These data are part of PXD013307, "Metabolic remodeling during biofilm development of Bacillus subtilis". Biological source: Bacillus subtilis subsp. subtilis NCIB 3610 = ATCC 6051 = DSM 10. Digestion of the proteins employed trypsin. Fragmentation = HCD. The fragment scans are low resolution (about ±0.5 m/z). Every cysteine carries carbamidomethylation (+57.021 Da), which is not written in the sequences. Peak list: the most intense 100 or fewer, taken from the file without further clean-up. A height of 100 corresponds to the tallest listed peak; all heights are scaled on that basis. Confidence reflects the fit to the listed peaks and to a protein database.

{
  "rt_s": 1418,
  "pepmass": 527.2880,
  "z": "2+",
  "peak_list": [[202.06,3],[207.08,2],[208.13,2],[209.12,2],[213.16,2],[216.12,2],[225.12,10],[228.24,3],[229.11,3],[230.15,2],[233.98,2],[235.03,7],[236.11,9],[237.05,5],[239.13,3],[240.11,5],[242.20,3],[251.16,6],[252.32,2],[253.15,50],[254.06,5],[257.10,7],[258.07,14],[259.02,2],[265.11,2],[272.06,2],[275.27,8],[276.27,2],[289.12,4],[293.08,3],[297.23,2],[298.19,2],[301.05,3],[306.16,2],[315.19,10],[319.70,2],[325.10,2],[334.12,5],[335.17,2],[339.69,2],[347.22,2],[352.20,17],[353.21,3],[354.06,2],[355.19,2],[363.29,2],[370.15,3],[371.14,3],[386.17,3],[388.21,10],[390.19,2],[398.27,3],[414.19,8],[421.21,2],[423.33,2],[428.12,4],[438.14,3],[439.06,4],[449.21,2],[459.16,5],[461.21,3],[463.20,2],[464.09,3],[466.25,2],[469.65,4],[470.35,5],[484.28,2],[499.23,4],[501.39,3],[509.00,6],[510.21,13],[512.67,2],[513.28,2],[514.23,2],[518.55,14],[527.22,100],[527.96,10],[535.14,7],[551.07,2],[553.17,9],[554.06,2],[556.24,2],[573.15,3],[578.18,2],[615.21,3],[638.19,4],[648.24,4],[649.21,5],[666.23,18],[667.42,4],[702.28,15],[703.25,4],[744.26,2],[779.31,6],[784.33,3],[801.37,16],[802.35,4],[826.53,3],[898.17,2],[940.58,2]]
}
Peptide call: N(deam)HVSNILQK [0.98]
Monoisotopic mass: 1052.5615 Da
Backbone bonds with an ion: 7 of 8
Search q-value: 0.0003
Source protein: Transcriptional regulatory protein DegU (degU, P13800)
Protein positions: 199-207
Taxon: Bacillus subtilis
Neutral mass: 1052.561 Da
Order not shown by the fragments: Q8-K9
Peaks accounted for: 225.12 -> a(2), 235.03 -> b(2)-H2O, 236.11 -> b(2)-NH3, 251.16 -> y(4)²⁺, 253.15 -> b(2), 257.10 -> y(2)-H2O, 258.07 -> y(2)-NH3, 275.27 -> y(2), 334.12 -> b(3)-H2O, 352.20 -> b(3), 353.21 -> b(3) iso1, 388.21 -> y(3), 421.21 -> b(4)-H2O, 439.06 -> b(4), 469.65 -> y(8)²⁺, 484.28 -> y(4)-NH3, 518.55 -> prec-H2O²⁺, 535.14 -> b(5)-H2O, 553.17 -> b(5), 554.06 -> b(5) iso1, 648.24 -> b(6)-H2O, 649.21 -> b(6)-NH3, 666.23 -> b(6), 667.42 -> b(6) iso1, 702.28 -> y(6), 703.25 -> y(6) iso1, 779.31 -> b(7), 801.37 -> y(7), 802.35 -> y(7) iso1